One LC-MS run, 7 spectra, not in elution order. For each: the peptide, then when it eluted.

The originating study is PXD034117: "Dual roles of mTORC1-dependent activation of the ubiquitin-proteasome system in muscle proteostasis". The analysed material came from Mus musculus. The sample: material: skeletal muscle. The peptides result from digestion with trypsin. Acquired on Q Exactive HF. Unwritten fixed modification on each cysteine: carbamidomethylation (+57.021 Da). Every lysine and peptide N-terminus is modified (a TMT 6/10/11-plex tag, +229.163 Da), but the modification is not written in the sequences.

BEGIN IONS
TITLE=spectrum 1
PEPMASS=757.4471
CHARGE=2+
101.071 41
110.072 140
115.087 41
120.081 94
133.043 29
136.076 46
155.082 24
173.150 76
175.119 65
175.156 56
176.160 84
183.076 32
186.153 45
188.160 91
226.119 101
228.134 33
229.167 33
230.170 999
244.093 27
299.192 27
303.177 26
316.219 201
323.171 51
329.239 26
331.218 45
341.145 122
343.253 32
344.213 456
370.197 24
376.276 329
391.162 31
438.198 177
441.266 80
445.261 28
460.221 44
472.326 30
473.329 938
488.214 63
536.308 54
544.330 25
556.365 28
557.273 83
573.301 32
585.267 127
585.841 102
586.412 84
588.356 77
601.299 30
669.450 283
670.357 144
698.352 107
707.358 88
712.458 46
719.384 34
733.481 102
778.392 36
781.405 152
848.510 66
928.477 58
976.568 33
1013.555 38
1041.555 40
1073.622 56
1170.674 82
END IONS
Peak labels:
- imm(Q), 101.07
- imm(F), 120.08
- int PQ, 226.12
- cleaved tag, 230.17
- int QD, 244.09
- a1, 316.22
- int PPQ, 323.17
- int PQD, 341.15
- b1, 344.21
- y1, 376.28
- int QDF, 391.16
- int PPQD, 438.20
- b2, 441.27
- y2, 473.33
- int PQDF, 488.21
- int PPQDF, 585.27
- y8 2+, 585.84
- y3, 586.41
- int PQDFL, 601.30
- int PPQDFL, 698.35
- y4, 733.48
- b5, 781.41
- y5, 848.51
- b6, 928.48
- y6, 976.57
- b7, 1041.56
- y7, 1073.62
- y8, 1170.67
Rank 1: NPPQDFLPK
Est. probability: 99%
RT (min): 57.9

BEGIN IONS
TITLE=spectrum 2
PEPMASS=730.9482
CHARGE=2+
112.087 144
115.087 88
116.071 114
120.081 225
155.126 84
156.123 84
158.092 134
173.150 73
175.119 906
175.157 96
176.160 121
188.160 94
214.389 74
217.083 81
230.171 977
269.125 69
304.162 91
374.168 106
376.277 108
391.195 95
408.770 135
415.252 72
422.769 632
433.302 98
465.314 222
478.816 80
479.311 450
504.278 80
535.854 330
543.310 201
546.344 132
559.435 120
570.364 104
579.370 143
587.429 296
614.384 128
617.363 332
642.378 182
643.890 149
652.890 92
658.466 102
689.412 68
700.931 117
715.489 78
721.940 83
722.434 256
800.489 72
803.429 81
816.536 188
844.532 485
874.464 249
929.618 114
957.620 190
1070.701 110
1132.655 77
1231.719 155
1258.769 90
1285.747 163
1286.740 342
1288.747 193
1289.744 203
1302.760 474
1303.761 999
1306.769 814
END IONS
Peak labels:
- imm(R-NH3), 112.09
- y1-NH3, 158.09
- y1, 175.12
- int SE, 217.08
- cleaved tag, 230.17
- y2, 304.16
- y3-NH3, 374.17
- y3, 391.20
- b4 2+, 422.77
- b5 2+, 479.31
- y4, 504.28
- b6 2+, 535.85
- a1, 559.44
- b7-H2O 2+, 570.36
- b7 2+, 579.37
- b1, 587.43
- y5, 617.36
- b8 2+, 643.89
- b2, 658.47
- b3, 715.49
- p-H2O 2+, 721.94
- p-NH3 2+, 722.43
- y7, 803.43
- a4, 816.54
- b4, 844.53
- y8, 874.46
- a5, 929.62
- b5, 957.62
- b6, 1070.70
Rank 1: KAGEILSER
Est. probability: 99%
RT (min): 36.5

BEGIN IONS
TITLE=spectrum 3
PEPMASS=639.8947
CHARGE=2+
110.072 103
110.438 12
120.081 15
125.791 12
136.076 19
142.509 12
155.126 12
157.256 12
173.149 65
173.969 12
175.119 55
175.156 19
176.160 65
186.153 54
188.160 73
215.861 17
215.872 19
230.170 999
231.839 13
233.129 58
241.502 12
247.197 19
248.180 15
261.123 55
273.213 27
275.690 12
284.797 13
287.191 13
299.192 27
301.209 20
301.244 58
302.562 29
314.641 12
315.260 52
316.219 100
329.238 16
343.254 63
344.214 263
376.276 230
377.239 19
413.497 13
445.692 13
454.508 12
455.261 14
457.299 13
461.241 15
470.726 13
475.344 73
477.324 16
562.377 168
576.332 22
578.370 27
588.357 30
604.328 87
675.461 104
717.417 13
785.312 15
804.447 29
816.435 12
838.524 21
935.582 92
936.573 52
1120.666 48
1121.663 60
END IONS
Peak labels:
- imm(Y), 136.08
- cleaved tag, 230.17
- a1, 316.22
- b1, 344.21
- y1, 376.28
- int PYLS, 461.24
- y2, 475.34
- y3, 562.38
- a3, 576.33
- b3, 604.33
- y4, 675.46
- b4, 717.42
- b5, 804.45
- y5, 838.52
- y6, 935.58
Rank 1: NPYLSVK
Est. probability: 99%
RT (min): 44.8

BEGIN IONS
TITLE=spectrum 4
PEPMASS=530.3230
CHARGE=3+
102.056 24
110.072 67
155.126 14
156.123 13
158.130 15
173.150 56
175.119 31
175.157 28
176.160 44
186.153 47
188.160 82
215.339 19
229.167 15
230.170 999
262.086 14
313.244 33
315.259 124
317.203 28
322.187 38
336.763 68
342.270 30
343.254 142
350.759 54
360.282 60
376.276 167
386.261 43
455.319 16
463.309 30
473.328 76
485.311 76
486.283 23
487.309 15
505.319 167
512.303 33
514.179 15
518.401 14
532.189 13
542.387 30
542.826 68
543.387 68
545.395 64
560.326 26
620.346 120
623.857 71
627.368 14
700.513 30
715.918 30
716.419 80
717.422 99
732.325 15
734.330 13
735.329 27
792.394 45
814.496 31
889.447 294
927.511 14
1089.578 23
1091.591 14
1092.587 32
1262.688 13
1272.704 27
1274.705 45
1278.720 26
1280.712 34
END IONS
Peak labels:
- imm(E), 102.06
- cleaved tag, 230.17
- a1, 315.26
- b1, 343.25
- b2 2+, 350.76
- y1, 376.28
- b5 2+, 485.31
- y2-H2O, 487.31
- y2, 505.32
- int PGDDE, 514.18
- b6 2+, 542.83
- y3, 620.35
- y7 2+, 623.86
- int KPGD, 627.37
- b2, 700.51
- y5, 792.39
- y6, 889.45
Rank 1: IKPGDDEK
Est. probability: 99%
RT (min): 28.5

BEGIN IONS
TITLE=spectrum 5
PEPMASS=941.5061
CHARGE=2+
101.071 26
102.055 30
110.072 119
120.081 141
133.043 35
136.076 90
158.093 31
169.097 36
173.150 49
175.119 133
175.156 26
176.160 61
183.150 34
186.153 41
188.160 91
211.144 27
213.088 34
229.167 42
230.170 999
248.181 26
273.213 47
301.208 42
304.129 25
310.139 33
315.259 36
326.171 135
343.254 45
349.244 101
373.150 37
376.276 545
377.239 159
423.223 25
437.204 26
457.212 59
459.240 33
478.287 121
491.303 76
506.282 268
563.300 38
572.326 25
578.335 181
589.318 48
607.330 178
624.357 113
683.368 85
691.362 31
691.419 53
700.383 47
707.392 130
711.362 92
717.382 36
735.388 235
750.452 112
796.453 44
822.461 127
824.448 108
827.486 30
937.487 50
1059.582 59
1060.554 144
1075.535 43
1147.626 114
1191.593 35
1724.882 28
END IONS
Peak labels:
- imm(Q), 101.07
- imm(E), 102.06
- imm(F), 120.08
- int PL-CO, 183.15
- int PL, 211.14
- cleaved tag, 230.17
- int PLD, 326.17
- a1, 349.24
- y1, 376.28
- b1, 377.24
- int PLDM, 457.21
- a2, 478.29
- y2, 491.30
- b2, 506.28
- y3, 578.34
- b3-H2O, 589.32
- b3, 607.33
- y4, 691.42
- a4, 707.39
- b4-H2O, 717.38
- b4, 735.39
- y5, 822.46
- y6, 937.49
- b7, 1060.55
- y8, 1147.63
- b8, 1191.59
Rank 1: FETQPLDMISDK
Est. probability: 99%
RT (min): 73.3

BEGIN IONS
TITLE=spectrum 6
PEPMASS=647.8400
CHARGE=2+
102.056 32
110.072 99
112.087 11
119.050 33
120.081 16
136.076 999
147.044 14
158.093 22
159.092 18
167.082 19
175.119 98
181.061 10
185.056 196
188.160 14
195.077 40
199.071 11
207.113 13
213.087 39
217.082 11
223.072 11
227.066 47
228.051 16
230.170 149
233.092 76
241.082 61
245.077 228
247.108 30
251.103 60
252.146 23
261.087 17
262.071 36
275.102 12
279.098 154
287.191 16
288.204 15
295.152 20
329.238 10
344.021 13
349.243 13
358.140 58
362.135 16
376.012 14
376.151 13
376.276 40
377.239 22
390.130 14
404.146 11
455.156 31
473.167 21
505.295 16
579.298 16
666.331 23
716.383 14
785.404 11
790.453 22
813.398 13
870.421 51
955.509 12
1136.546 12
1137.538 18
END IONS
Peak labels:
- imm(E), 102.06
- imm(H), 110.07
- imm(R-NH3), 112.09
- imm(F), 120.08
- imm(Y), 136.08
- y1-NH3, 158.09
- y1, 175.12
- int ES-H2O, 199.07
- int ES, 217.08
- cleaved tag, 230.17
- b1, 287.19
- y2-NH3, 295.15
- b3, 579.30
- b4, 666.33
- y6, 716.38
- a5, 785.40
- b5, 813.40
- b6, 870.42
Rank 1: GYESFGIHR
Est. probability: 99%
RT (min): 32.7

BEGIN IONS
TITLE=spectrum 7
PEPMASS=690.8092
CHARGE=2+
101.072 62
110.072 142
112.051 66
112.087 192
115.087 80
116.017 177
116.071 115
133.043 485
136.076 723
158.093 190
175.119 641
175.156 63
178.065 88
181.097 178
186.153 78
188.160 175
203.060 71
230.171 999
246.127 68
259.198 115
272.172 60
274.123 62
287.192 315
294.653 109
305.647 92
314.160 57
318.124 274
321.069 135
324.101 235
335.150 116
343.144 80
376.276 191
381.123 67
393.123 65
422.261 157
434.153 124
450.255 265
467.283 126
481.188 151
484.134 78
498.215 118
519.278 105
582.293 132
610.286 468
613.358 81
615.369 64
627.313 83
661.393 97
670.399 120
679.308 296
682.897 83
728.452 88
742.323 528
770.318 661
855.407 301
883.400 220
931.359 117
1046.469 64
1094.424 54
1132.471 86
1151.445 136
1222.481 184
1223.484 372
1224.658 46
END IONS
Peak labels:
- imm(R-NH3), 112.09
- imm(C(cam)), 133.04
- imm(Y), 136.08
- y1-NH3, 158.09
- y1, 175.12
- cleaved tag, 230.17
- a1, 259.20
- b1, 287.19
- y2-NH3, 318.12
- y2, 335.15
- a2, 422.26
- int CCI, 434.15
- b2, 450.26
- y3-NH3, 481.19
- int YCC, 484.13
- y3, 498.22
- a3, 582.29
- b3, 610.29
- a4, 742.32
- b4, 770.32
- a5, 855.41
- b5, 883.40
- y6, 931.36
- b6, 1046.47
- y7, 1094.42
Rank 1: GYCCIYCR
Est. probability: 99%
RT (min): 36.2